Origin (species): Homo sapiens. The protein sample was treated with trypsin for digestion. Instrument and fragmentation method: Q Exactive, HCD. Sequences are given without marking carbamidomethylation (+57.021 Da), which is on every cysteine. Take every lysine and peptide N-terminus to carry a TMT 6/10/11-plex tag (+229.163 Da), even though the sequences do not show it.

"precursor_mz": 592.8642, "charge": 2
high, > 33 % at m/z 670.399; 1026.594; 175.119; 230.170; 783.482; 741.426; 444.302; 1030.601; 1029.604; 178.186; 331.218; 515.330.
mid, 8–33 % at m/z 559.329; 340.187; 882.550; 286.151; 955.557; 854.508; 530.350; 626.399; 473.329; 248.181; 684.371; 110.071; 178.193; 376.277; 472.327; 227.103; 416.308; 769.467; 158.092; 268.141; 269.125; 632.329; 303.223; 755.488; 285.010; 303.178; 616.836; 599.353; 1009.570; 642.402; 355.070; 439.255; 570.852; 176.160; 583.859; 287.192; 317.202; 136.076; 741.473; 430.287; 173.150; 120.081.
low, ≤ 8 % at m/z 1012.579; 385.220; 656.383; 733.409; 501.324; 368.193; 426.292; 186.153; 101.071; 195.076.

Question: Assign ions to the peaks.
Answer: imm Q = 101.07, y1-NH3 = 158.09, y1 = 175.12, whole tag = 230.17, y2-NH3 = 286.15, y2 = 303.18, b1 = 317.20, b2 = 430.29, b3 = 559.33, precursor-H2O(2+) = 583.86, y5 = 626.40, b4 = 656.38, a5 = 741.47, b5 = 769.47, b6 = 882.55

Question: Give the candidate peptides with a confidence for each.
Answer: SLEPILQR
Reliability: probable
Could also be: TDIPLLQR - unlikely
Another sequence also explains some of the peaks.

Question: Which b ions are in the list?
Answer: b1, b2, b3, b4, b5 and b6.

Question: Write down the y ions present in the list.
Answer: y1, y2 and y5.